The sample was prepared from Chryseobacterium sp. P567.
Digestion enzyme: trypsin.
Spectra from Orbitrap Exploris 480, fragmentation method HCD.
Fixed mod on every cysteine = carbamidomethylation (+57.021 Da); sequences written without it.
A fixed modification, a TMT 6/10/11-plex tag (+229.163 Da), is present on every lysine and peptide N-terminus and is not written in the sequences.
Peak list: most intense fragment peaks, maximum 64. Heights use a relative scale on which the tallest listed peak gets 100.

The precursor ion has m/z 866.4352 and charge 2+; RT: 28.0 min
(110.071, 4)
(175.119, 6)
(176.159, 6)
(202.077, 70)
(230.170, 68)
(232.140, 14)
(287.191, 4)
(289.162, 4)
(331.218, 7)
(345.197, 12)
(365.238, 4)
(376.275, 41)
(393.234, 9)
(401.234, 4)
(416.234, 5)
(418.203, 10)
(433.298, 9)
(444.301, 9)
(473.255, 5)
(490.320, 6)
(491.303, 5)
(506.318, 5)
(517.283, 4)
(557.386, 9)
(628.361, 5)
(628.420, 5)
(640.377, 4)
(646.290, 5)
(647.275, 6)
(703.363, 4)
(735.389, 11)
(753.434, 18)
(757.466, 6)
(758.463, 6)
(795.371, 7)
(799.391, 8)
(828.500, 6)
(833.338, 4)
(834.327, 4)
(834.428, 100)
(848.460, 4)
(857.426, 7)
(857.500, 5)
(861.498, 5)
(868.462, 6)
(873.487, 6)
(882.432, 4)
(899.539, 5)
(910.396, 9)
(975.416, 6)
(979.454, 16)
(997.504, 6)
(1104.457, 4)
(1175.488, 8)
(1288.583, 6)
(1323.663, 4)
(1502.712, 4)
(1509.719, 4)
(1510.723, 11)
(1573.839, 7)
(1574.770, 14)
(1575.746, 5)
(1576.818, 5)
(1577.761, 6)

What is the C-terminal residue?
That is arginine (R).

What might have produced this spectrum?
1. TLLAEAAGEGGDEGGR (0.99)

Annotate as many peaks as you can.
tag ion	230.170
y2	232.140
y4	418.203
b3	557.386
b2	444.301
y13	1175.488
b1	331.218
precursor-H2O++	857.426
y1	175.119
b6	828.500
y7	647.275
y11	975.416
b5	757.466
y14	1288.583
b4	628.420
b7	899.539
y3	289.162
y12	1104.457
y9	833.338

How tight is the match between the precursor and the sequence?
The mass error is -4.6 ppm, as the calculated m/z is 866.4392.

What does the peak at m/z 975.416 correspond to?
The peak at m/z 975.416 is y11: the last 11 residues (AAGEGGDEGGR), charge 1+.